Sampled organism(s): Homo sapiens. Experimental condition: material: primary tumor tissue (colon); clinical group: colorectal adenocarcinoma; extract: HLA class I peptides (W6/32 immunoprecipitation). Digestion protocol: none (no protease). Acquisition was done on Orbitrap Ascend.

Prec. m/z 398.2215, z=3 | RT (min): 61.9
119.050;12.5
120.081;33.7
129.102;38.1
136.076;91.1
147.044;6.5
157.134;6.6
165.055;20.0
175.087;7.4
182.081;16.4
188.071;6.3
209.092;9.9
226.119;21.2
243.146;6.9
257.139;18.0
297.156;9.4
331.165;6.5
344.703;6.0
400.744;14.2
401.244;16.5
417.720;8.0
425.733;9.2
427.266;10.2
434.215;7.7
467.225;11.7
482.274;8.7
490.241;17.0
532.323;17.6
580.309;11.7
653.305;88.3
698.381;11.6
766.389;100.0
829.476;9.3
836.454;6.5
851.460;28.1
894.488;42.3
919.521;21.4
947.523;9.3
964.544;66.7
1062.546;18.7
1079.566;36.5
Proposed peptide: LANKLYERW
How sure: secure, 99%
Chemical formula: C56H85N15O14 | Error: +2.2 ppm | Matched intensity: 47% | Bonds covered: 5 of 8 | Protein: Transmembrane protein 131-like (TMEM131L, A2VDJ0) | Location: 538-546 | Species: Homo sapiens | Order taken from the database: A2-N3, E7-W9
Fragment matches:
mz,ion
136.076,imm. Y
157.134,a(2)
243.146,NK internal
427.266,b(4)
490.241,y(3)
653.305,y(4)
766.389,y(5)
894.488,y(6)
1062.546,y(8)-NH3
1079.566,y(8)